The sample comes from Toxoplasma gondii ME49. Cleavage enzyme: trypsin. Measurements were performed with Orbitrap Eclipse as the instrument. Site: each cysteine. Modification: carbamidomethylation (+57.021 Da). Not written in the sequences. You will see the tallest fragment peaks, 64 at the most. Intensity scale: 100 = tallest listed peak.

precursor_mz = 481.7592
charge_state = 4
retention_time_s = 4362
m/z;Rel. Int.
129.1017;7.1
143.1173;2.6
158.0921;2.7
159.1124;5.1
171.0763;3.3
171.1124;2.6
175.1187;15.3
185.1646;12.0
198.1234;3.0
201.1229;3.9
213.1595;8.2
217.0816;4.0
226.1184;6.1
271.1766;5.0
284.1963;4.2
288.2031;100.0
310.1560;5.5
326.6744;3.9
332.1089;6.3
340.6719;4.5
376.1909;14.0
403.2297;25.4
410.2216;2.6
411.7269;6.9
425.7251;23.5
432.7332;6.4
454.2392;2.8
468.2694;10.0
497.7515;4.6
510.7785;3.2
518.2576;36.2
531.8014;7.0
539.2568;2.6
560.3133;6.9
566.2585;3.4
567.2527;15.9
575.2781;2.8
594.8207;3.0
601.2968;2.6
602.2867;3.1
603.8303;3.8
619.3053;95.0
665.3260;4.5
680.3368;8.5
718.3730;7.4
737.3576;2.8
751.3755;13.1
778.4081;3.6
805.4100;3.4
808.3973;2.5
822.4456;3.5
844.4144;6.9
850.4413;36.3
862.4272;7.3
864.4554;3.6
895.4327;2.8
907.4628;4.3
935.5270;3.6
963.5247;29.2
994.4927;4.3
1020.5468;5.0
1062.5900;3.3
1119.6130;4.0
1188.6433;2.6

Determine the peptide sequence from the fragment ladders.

For the precursor at m/z 481.7592 in charge state 4+, the neutral mass is 1923.008 Da.

y series, C-terminal end first, starting from the mass of water plus a proton (19.018):
y1 175.1187: +156.1009 = R
y2 288.2031: +113.0844 = L/I
y3 403.2297: +115.0266 = D
y4 518.2576: +115.0279 = D
y5 619.3053: +101.0477 = T
y6 718.3730: +99.0677 = V
y7 805.4100: +87.0370 = S
y8 862.4272: +57.0172 = G
The gap from the last y ion to the whole peptide (MH+) is 1061.59, which corresponds to an open gap

b ladder as read from the N-terminus, with a proton (1.007) as the base:
b? 567.2527: +566.2454 = an open gap
b? 680.3368: +113.0841 = L/I
b? 751.3755: +71.0387 = A
b? 850.4413: +99.0658 = V
b? 963.5247: +113.0834 = L/I
b? 1062.5900: +99.0653 = V
b? 1119.6130: +57.0230 = G

These singly charged ions give only part of the sequence: {566.2454}LAVLVGSVTDDLR. Each L may be isoleucine.

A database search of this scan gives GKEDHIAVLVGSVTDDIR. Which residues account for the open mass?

- GKEDH: calculated 566.245, observed 566.2454
The peptide's calculated mass is 1923.006 Da.

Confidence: firm, 99%
Matched peaks: internal AV-CO (143.1173) | y1-NH3 (158.0921) | internal AV (171.1124) | y1 (175.1187) | internal VL-CO (185.1646) | internal VT (201.1229) | internal VL (213.1595) | internal TD (217.0816) | y2-NH3 (271.1766) | internal IAV (284.1963) | y2 (288.2031) | y5++ (310.1560) | internal TDD (332.1089) | b6++ (340.6719) | b7++ (376.1909) | y3 (403.2297) | b8++ (425.7251) | y4 (518.2576) | b10++ (531.8014) | a5 (539.2568) | b11++ (560.3133) | b5 (567.2527) | b12-H2O++ (594.8207) | y5-H2O (601.2968) | b12++ (603.8303) | y5 (619.3053) | b6 (680.3368) | y6 (718.3730) | b7 (751.3755) | y7 (805.4100) | a8 (822.4456) | y8-H2O (844.4144) | b8 (850.4413) | y8 (862.4272) | a9 (935.5270) | b9 (963.5247) | b10 (1062.5900) | b11 (1119.6130) | b12-H2O (1188.6433)